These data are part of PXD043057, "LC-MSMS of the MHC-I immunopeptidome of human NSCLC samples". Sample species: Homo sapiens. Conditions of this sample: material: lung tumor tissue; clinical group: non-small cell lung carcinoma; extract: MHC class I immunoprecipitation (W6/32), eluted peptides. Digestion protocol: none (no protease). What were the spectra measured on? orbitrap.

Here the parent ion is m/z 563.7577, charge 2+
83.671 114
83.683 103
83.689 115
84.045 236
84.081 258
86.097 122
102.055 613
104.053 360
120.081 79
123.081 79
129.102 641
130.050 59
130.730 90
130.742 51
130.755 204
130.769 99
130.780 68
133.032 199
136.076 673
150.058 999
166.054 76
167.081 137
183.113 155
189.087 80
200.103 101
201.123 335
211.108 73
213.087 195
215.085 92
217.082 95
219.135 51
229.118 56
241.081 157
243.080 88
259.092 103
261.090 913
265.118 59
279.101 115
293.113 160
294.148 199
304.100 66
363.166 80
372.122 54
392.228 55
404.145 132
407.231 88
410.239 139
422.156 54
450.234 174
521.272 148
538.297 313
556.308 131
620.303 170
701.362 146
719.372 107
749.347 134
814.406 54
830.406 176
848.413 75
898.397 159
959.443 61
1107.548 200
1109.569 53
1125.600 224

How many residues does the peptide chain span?
9 amino acid residues.

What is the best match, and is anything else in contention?
EVKAQYEEM
Confidence in the match: confident
Not ruled out: -

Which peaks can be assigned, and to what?
150.058 y1; 279.101 y2; 898.397 y7; 229.118 b2; 556.308 b5; 719.372 b6; 848.413 b7; 261.090 y2-H2O; 211.108 b2-H2O; 410.239 b4-H2O; 538.297 b5-H2O; 701.362 b6-H2O; 830.406 b7-H2O; 959.443 b8-H2O; 102.055 a1; 201.123 a2; 200.103 int(AQ); 241.081 int(EE-H2O); 259.092 int(EE); 265.118 int(YE-CO); 293.113 int(YE); 363.166 int(AQY); 404.145 int(YEE-H2O); 422.156 int(YEE); 84.045 immonium E-H2O; 84.081 immonium K-NH3; 104.053 immonium M; 136.076 immonium Y

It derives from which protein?
Keratin, type II cytoskeletal 7 (KRT7, P08729), residues 263 to 271.

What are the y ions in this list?
y1, y2 and y7.

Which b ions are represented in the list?
b2, b5, b6 and b7.

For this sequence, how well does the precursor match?
The error is -0.3 ppm, given a calculated m/z of 563.7579.